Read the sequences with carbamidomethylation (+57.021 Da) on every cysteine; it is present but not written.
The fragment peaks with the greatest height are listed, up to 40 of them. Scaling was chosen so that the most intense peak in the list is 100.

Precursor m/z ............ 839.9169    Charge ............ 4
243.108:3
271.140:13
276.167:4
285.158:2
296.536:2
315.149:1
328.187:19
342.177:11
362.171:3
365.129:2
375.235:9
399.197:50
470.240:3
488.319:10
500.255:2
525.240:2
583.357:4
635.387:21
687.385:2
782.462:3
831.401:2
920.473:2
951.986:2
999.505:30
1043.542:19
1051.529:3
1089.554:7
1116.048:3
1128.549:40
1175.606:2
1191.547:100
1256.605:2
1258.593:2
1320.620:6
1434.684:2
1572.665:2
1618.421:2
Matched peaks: 276.167 y2 | 375.235 y3 | 488.319 y4 | 635.387 y5 | 782.462 y6 | 999.505 y8 | 500.255 y8^2 | 1128.549 y9 | 1256.605 y10 | 328.187 b3 | 920.473 b9 | 243.108 int(AGN) | 285.158 int(GNL) | 365.129 int(CGF)
Peptide candidates: {"VVEIAGHDVTACVKEHAGNLQECGFFLVTR": "90%"}
Mods: only the fixed ones; Chemical formula: C146H230N42O45S2; Precursor mass error: -1.7 ppm; Explained intensity: 38%; Bond coverage: 10 of 29; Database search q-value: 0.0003; Species: Nitrososphaera viennensis

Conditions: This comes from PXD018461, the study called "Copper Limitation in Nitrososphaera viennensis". Sample organism: Nitrososphaera viennensis EN76. Proteins were digested with trypsin. MS used: Q Exactive Plus. Note that fragments of known charge are reported as if singly charged.